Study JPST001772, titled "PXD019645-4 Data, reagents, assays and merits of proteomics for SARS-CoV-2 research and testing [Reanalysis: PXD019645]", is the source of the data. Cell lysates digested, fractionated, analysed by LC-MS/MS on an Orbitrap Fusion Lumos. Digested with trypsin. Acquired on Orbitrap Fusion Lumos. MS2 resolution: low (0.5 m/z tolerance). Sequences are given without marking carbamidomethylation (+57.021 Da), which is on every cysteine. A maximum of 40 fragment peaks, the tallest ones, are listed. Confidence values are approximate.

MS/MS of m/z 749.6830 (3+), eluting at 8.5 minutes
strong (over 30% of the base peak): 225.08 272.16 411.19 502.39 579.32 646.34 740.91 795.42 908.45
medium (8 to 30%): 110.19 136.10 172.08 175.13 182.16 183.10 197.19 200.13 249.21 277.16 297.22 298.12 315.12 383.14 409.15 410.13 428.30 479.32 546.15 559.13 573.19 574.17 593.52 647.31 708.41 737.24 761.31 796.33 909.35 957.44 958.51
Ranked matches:
#1 SHDFYSHELSSPVDSPSSLR (0.90)
Mods: none; Calculated monoisotopic mass: 2246.0240 Da; Mass error: +1.4 ppm; Bonds covered: 7 of 19; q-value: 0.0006
Labelled peaks: H immonium at 110.19 | Y immonium at 136.10 | y1 at 175.13 | a2 at 197.19 | b2 at 225.08 | y9^2+ at 479.32 | b8^2+ at 502.39 | y5 or b9^2+ at 559.13 | y6 at 646.34 | y6 iso1 at 647.31 | b6 at 737.24 | y7 at 761.31 | y9 at 957.44